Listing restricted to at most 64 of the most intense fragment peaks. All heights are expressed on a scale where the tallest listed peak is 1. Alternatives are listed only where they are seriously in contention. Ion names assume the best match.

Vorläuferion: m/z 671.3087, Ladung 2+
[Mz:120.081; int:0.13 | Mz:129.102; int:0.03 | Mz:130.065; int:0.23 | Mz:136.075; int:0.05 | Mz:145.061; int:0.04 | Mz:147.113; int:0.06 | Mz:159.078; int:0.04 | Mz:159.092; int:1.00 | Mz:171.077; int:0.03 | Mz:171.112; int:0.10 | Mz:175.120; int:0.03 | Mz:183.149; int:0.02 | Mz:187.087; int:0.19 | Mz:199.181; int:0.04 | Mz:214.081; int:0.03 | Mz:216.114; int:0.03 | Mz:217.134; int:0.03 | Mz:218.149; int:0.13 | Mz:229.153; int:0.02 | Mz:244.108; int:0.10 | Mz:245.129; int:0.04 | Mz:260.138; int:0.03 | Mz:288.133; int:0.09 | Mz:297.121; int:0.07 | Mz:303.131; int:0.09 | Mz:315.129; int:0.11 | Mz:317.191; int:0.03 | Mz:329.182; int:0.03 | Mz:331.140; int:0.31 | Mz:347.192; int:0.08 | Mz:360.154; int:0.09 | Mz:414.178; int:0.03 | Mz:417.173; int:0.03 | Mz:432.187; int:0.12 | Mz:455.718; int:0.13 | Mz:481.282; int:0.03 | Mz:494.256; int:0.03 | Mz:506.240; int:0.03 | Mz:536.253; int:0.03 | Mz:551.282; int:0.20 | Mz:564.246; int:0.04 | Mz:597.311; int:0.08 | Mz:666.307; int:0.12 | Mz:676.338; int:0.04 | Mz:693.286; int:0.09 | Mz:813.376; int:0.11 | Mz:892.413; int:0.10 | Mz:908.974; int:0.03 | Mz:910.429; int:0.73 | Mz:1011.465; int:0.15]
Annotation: {"imm. F": 120.081, "y1-H2O": 129.102, "b2": 145.061, "y1": 147.113, "imm. W": 159.092, "internal GW-CO": 216.114, "internal PF-CO": 217.134, "y2": 218.149, "internal GW": 244.108, "internal PF": 245.129, "internal WT-CO": 260.138, "internal WT": 288.133, "y3-H2O": 329.182, "b3": 331.140, "y3": 347.192, "internal PFD": 360.154, "b4-H2O": 414.178, "internal PFDG": 417.173, "b4": 432.187, "y8++": 455.718, "y4": 494.256, "y9++": 506.240, "y5": 551.282, "internal PFDGF": 564.246, "y6": 666.307, "internal PFDGFE": 693.286, "y7": 813.376, "y8-H2O": 892.413, "y8": 910.429, "y9": 1011.465}
Assignment: SGWTPFDGFEAK - 99%
Mods: none | Mass error: -0.6 ppm | Intensity explained: 76% | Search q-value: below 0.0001 | Protein match: Dihydroorotase (CCNA_00392, A0A0H3C5S1) | Protein positions: 397-408 | Protein's organism: Caulobacter vibrioides | Precursor neutral mass: 1340.603 Da | Order taken from the database: S1-G2

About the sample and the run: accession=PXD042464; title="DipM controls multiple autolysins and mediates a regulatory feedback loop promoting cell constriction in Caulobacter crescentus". Source species: Caulobacter vibrioides. Experimental condition: strain: NA1000 derivative; material: cells; extract: anti-FLAG co-immunoprecipitation after formaldehyde crosslinking. Proteins were subjected to digestion with trypsin. Fragmentation was carried out by HCD, with Q Exactive Plus as the instrument.